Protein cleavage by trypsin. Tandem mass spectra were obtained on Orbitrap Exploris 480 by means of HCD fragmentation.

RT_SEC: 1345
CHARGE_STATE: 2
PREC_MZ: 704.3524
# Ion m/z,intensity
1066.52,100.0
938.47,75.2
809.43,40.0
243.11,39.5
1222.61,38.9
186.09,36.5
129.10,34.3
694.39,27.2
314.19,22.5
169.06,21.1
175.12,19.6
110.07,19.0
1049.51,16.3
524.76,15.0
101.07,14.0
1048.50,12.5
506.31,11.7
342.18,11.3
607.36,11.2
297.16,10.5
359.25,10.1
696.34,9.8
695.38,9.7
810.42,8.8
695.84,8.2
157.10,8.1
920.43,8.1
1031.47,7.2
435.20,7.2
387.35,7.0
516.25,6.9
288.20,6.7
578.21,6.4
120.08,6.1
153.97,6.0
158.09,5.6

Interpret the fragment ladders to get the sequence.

Precursor m/z 704.3524, charge 2+, neutral mass 1406.690 Da.

The y series goes from the C-terminus, and its starting value is water plus a proton (19.018):
y1 175.12: +156.10 = R
y2 288.20: +113.08 = L/I
y3 359.25: +71.05 = A
y4 506.31: +147.06 = F
y5 607.36: +101.05 = T
y6 694.39: +87.03 = S
y7 809.43: +115.04 = D
y8 938.47: +129.04 = E
y9 1066.52: +128.05 = Q
y(n) 1222.61: +156.09 = a gap, perhaps R, or G + V
Beyond the last y ion, up to the whole peptide (MH+): 185.09 = a gap, perhaps A + N, or G + Q

b ladder as read from the N-terminus, with a proton (1.007) as the base:
b2 186.09: +185.08 = a gap, perhaps A + N, or G + Q
b3 243.11: +57.02 = G
b4 342.18: +99.07 = V

What the steps support is [gap 185.08]GVQEDSTFALR; they leave the rest open. L is written for L/I.

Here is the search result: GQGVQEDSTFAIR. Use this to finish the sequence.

GQ accounts for the 185.08 gap (calc. 185.080).
Its calculated mass is 1406.679 Da, and the precursor gives 1406.690.

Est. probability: 99%
Matched peaks:
101.07 imm Q
120.08 imm F
129.10 int. GV-CO
157.10 int. GV
158.09 a2
169.06 b2-NH3
175.12 y1
186.09 b2
243.11 b3
288.20 y2
314.19 a4
342.18 b4
359.25 y3
506.31 y4
524.76 y9-H2O(2+)
607.36 y5
694.39 y6
695.84 precursor-NH3(2+)
696.34 precursor-NH3(2+) 13C
809.43 y7
938.47 y8
1048.50 y9-H2O
1049.51 y9-NH3
1066.52 y9
1222.61 y11